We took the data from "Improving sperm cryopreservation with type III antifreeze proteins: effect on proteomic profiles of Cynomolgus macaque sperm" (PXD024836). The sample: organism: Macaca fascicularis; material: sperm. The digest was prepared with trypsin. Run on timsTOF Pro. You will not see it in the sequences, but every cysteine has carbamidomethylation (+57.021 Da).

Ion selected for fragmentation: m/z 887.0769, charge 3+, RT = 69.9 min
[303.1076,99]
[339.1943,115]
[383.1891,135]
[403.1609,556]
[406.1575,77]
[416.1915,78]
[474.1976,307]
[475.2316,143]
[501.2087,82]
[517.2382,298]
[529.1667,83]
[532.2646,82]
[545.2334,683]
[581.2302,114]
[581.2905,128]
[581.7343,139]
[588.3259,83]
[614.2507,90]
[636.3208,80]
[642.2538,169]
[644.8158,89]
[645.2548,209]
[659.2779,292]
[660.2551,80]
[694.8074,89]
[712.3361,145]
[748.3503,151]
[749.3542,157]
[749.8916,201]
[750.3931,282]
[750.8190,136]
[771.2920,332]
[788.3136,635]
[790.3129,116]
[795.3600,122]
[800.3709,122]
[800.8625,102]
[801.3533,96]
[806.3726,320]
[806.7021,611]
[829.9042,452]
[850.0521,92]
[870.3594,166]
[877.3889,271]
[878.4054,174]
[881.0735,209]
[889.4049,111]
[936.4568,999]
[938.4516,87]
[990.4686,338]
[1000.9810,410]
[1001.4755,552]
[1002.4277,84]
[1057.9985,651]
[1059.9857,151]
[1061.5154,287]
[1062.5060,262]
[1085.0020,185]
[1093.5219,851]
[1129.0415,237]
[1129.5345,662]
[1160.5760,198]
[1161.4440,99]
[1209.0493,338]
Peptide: LECAANEVNCPLQVALECLYHR
Posterior probability: 99%
Modifications: only the fixed ones
Monoisotopic mass: 2658.2353 Da
Mass error: -9.9 ppm
Share of listed intensity explained: 74%
Cleavages seen: 16 of 21
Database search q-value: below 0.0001
Neutral mass: 2658.209 Da
Fragment ions: [(303.1076, "internal-CAA"), (403.1609, "b3"), (474.1976, "b4"), (475.2316, "y3"), (517.2382, "a5"), (545.2334, "b5"), (588.3259, "y4"), (642.2538, "b6-NH3"), (644.8158, "y10^2"), (659.2779, "b6"), (748.3503, "y5"), (749.8916, "y12^2"), (750.3931, "y12^2 isotope"), (771.2920, "b7-NH3"), (788.3136, "b7"), (806.3726, "y20^3"), (806.7021, "y20^3 isotope"), (829.9042, "y13^2"), (870.3594, "b8-NH3"), (877.3889, "y6"), (878.4054, "y14-NH3^2"), (881.0735, "precursor-H2O^3"), (936.4568, "y15^2"), (990.4686, "y7"), (1000.9810, "y16^2"), (1001.4755, "y16^2 isotope"), (1057.9985, "y17^2"), (1061.5154, "y8"), (1085.0020, "y18-NH3^2"), (1093.5219, "y18^2"), (1129.0415, "y19^2"), (1160.5760, "y9"), (1161.4440, "b10"), (1209.0493, "y20^2")]